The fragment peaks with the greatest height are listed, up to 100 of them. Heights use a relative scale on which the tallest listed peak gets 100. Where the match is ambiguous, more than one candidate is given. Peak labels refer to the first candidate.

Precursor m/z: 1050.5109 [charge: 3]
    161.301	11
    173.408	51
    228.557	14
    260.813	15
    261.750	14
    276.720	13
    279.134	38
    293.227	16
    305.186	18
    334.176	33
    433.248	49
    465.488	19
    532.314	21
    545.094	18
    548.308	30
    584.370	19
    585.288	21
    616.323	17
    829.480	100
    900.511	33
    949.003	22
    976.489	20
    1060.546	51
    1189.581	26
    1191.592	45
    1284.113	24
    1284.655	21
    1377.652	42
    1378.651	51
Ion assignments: y(3) +ASK (305.186) | y(6) +GSV (548.308) | y(9) +PAI (829.480) | y(10) +A (900.511) | y(11) +C(+57.02) (1060.546) | y(12) +E (1189.581) | y(14) +GM (1377.652) | b(3) +GLY (334.176) | b(4) +V (433.248) | b(5) +V (532.314) | b(9) (976.489) | b(12)-NH3 (1378.651)
Peptide matches: {"GLYVVSDEIYQQLTYGMEC(+57.02)APAIGSVASK": "90%"}
Elemental formula: C139H217N33O46S2; Monoisotopic mass: 3148.5097 Da; Error: +0.4 ppm; Backbone bonds with an ion: 11 of 28; From protein: Aminotransferase (FEAC_05990, A0A0D8FWK7); Protein's organism: Ferrimicrobium acidiphilum; Measured neutral mass: 3148.511 Da; Stretches of unproven order: G1-Y3, S6-I9, Y10-Y15, G16-M17, P21-I23, G24-V26, A27-K29

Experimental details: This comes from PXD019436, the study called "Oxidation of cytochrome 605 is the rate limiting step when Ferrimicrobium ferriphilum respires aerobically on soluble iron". The sample was taken from Ferrimicrobium acidiphilum DSM 19497. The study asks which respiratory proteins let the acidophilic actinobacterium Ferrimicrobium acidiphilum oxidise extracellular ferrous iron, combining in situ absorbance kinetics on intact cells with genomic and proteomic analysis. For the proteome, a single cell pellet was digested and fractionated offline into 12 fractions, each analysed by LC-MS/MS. Sample details: strain: DSM 19497; material: cells. The sample was digested using trypsin. The fragmentation method was HCD, and the measurements were made on Orbitrap Fusion.